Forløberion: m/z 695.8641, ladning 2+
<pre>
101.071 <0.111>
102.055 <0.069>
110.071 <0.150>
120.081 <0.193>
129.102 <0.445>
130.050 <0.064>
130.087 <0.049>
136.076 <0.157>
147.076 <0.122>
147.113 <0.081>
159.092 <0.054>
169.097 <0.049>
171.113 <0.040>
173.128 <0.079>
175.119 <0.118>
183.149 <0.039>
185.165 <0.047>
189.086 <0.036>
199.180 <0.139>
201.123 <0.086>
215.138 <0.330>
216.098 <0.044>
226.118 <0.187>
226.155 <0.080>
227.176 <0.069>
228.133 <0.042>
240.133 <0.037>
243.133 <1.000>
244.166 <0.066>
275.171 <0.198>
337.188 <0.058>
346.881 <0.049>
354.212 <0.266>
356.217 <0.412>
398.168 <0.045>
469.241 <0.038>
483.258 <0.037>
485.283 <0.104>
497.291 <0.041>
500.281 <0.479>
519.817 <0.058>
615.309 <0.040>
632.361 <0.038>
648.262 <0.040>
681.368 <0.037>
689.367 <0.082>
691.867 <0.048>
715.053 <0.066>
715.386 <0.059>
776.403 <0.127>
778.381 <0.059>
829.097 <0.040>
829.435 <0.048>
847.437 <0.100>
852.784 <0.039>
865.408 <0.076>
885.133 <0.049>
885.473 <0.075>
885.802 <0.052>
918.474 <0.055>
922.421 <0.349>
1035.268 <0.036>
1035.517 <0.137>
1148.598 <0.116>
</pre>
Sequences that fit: {"IELLGSYDPQKQ": "very strong"}
Chemical formula: C62H99N15O21 | Mass error: -0.3 ppm | Explained intensity: 59% | Bonds covered: 8 of 11 | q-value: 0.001 | Protein match: Low molecular weight phosphotyrosine protein phosphatase (ACP1, P24666) | Species: Homo sapiens | Neutral mass: 1389.714 Da | Residues whose order the peaks leave open: I1-E2, S6-Y7, P9-Q10
Interpreted peaks: 101.071: Imm-Q, 102.055: Imm-E, 130.050: y_1-NH3, 136.076: Imm-Y, 147.076: y_1, 171.113: int(LG), 199.180: int(LL-CO), 215.138: a_2, 226.118: int(PQ), 227.176: int(LL), 243.133: b_2, 275.171: y_2, 354.212: int(PQK), 356.217: b_3, 469.241: int(DPQK), 483.258: y_4-NH3, 500.281: y_4, 615.309: y_5, 865.408: y_7, 922.421: y_8, 1035.517: y_9, 1148.598: y_10

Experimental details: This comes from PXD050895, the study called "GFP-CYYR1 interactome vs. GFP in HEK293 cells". Organism of origin: Homo sapiens. Conditions of this sample: strain: HEK293; material: cell lysate; extract: GFP-Trap affinity pull-down. Cleaved with trypsin. Measured on Q Exactive HF-X (HCD).